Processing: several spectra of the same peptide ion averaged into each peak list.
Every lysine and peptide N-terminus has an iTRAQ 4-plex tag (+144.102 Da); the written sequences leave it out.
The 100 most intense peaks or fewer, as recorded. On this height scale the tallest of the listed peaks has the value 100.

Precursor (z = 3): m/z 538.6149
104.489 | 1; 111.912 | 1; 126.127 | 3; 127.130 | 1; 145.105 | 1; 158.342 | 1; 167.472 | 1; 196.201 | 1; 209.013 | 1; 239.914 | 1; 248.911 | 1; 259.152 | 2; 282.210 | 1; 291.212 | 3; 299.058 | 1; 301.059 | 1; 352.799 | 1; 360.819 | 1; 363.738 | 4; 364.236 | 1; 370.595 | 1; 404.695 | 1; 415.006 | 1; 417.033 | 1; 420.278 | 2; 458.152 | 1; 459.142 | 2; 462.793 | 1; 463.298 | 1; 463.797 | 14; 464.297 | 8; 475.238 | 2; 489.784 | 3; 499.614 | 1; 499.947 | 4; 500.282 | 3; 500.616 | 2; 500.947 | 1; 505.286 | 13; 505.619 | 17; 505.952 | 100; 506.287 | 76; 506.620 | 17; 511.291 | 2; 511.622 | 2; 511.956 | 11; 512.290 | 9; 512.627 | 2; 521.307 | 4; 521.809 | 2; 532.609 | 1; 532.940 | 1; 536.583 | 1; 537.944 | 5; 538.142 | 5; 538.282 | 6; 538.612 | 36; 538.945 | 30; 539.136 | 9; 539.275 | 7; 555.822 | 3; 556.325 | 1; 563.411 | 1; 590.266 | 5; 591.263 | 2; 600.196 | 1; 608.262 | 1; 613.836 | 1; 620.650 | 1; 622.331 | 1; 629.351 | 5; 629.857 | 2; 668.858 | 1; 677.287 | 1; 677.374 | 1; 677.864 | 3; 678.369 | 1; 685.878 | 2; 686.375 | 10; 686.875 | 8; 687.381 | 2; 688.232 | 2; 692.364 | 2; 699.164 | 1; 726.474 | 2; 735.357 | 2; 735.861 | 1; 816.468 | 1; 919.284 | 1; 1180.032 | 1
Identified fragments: y1 +K (291.212), y2 +K (563.411), y2^2 (282.210), y3 +Y (726.474), y3^2 (363.738), y4^2 +I (420.278), y5^2 +S (463.797), y6^2 +D (521.307), b1 +N (259.152), b4 +FS[Phospho]D (688.232), y7-H3PO4^2 (555.822), y8-H3PO4^2 (629.351), b3-H3PO4 (475.238), b4-H3PO4 (590.266), b5-H3PO4 (677.287), prec-H3PO4^3 (505.952), prec-H2O^3 (532.609), prec^3 (538.612), whole tag (145.105), y3^2 iso1 (364.236), y5^2 iso1 (464.297), prec-H3PO4^3 iso1 (506.287), prec-H3PO4^3 iso2 (506.620), y6^2 iso1 (521.809), prec-H2O^3 iso1 (532.940), prec^3 iso1 (538.945), prec^3 iso2 (539.275), y7-H3PO4^2 iso1 (556.325), b4-H3PO4 iso1 (591.263), y8-H3PO4^2 iso1 (629.857)
Rank 1: NFS[Phospho]DSIYKK, probability 99%
PTMs: phosphorylation on S3
Monoisotopic mass: 1612.8227 Da
Share of listed intensity explained: 68%
Protein match: Eukaryotic translation initiation factor 2-alpha kinase PK4 (PK4, C6KTB8)
Residues: 2343-2351
Species: Plasmodium falciparum
Order not fixed by the main ion series: F2-S3

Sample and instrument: Source organism: Plasmodium falciparum. Fragmentation = HCD.